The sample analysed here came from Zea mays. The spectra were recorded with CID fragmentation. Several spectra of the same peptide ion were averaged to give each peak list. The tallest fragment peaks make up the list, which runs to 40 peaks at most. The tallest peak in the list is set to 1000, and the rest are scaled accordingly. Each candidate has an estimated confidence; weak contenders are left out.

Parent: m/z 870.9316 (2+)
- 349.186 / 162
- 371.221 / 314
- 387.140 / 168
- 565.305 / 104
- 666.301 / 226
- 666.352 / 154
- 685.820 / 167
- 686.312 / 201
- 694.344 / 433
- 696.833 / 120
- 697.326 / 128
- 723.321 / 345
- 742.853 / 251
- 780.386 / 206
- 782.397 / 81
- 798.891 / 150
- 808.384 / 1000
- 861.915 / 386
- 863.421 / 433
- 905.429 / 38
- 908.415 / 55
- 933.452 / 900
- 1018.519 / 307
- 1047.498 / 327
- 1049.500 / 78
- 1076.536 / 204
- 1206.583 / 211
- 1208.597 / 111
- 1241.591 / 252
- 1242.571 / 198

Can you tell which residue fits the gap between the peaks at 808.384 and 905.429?
The difference is 97.045, which corresponds to proline (P), residue mass 97.053.

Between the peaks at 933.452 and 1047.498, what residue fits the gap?
The residue mass of asparagine (N) is 114.043, which matches the gap of 114.046.

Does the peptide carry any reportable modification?
Negative.

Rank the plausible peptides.
GSLIEGHNPLGMWAMK
Probability: 99%

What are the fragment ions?
ion	m/z
y3	349.186
b4	371.221
y5	666.301
a7	666.352
y12^2	685.820
y12^2 isotope	686.312
b7	694.344
b13^2	696.833
b13^2 isotope	697.326
y6	723.321
a8	780.386
y14^2	798.891
b8	808.384
precursor-18^2	861.915
b9	905.429
y8	933.452
b10	1018.519
y9	1047.498
b12	1206.583
y11	1241.591

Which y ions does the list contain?
y3, y5, y6, y8, y9, y11, y12 and y14.

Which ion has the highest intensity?
The peak at m/z 808.384 is assigned to b8, which represents the first 8 residues (GSLIEGHN), charge 1+.

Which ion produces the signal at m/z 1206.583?
The peak at m/z 1206.583 is the ion b12, which here means the first 12 residues (GSLIEGHNPLGM), charge 1+.